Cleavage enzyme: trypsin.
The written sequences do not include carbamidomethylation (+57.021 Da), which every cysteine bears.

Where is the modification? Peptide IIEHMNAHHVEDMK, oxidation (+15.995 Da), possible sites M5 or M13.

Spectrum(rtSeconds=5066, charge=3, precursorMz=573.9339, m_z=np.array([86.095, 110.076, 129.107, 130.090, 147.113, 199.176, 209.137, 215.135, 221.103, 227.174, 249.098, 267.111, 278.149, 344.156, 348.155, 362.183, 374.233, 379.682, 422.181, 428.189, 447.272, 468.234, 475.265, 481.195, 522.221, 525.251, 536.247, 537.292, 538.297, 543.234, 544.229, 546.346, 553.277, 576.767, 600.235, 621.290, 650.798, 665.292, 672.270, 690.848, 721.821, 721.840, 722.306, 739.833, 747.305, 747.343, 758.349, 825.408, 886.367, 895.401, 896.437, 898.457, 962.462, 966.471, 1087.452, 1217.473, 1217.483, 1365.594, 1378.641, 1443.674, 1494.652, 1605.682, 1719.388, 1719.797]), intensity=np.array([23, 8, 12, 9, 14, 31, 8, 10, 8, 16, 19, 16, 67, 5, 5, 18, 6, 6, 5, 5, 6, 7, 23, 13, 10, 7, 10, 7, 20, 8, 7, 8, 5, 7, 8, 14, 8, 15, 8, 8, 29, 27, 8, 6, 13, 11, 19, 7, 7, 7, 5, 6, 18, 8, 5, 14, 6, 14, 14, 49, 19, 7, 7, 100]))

Looking at y2 at 278.149, b12++ at 721.821 and y6 at 758.349, the match is with M5, not with M13. The modification lies on M5, hence IIEHM(ox)NAHHVEDMK.

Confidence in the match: 99%
Marked peaks: y1 (147.113), y2 (278.149), y4 (522.221), y5 (621.290), y6 (758.349), y6++ (379.682), y7 (895.401), y12++ (747.305), b2 (227.174), b7 (825.408), b8 (962.462), b12++ (721.821), b4-H2O (475.265), b8-CH4SO (898.457), b12-CH4SO (1378.641), prec (1719.797), L/I immonium (86.095)